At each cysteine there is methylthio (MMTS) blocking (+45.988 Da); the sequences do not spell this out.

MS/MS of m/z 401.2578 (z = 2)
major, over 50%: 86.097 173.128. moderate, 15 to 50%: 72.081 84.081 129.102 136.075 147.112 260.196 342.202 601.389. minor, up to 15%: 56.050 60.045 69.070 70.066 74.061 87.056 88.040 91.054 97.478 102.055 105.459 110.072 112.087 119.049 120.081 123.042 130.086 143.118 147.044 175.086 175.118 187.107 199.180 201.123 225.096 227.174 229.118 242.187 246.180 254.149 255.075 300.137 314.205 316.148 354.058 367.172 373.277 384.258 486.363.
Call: SLDLIIK
Probability: 0.60
Other candidates: SIDLIIK [0.35]; SLDIIIK [0.05]
Assigned peaks for the leading candidate:
immonium L/I 86.097
a2 173.128
y1-H2O 129.102
int. LDL 342.202
y5 601.389
y1 147.112
y2 260.196
immonium K-NH3 84.081
int. LD 229.118
b2 201.123
y1-NH3 130.086
a1 60.045
int. LI-CO 199.180
y4 486.363
int. LI 227.174
b3 316.148
y3 373.277
immonium D 88.040
y2-H2O 242.187

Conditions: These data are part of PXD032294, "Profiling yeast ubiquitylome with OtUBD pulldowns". The biological source of the sample is Saccharomyces cerevisiae. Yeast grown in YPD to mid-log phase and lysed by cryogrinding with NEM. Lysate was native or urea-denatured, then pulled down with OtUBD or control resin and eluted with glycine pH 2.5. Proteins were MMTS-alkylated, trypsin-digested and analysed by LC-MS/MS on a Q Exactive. The sample: material: whole cell lysate, affinity pulldown eluate; medium: YPD; time: mid-exponential phase. The proteins had been digested by trypsin. Acquired on Q Exactive.